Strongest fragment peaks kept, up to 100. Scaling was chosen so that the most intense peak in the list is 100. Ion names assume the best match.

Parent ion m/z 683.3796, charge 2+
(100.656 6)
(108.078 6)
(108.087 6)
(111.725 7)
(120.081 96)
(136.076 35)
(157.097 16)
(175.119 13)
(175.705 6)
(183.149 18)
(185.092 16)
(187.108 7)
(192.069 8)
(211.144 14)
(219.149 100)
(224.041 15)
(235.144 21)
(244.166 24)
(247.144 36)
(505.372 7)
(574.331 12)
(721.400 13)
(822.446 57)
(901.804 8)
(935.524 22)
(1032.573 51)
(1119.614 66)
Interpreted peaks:
mz,ion
175.119,y1 +R
574.331,y5
721.400,y6 +F
822.446,y7 +T
935.524,y8 +L
1032.573,y9 +P
1119.614,y10 +S
247.144,b2 +FV
219.149,a2
157.097,SP-CO internal
183.149,PL-CO internal
185.092,SP internal
187.108,VS internal
211.144,PL internal
120.081,Imm-F
Best candidate: FVSPLTFQALSR
Reliability: 99%
Precursor mass error: -0.4 ppm | Explained intensity: 78% | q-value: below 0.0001 | Stretches of unproven order: F1-V2, Q8-S11

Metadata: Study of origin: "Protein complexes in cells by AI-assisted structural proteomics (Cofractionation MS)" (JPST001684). Source organism: Bacillus subtilis subsp. subtilis str. 168. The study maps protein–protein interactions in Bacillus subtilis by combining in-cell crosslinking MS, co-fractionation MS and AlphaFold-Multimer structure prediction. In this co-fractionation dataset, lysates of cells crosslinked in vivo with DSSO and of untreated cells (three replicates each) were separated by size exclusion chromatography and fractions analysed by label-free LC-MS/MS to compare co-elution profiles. Experimental condition: strain: 168. Proteolysis was carried out with trypsin. MS used: Q Exactive.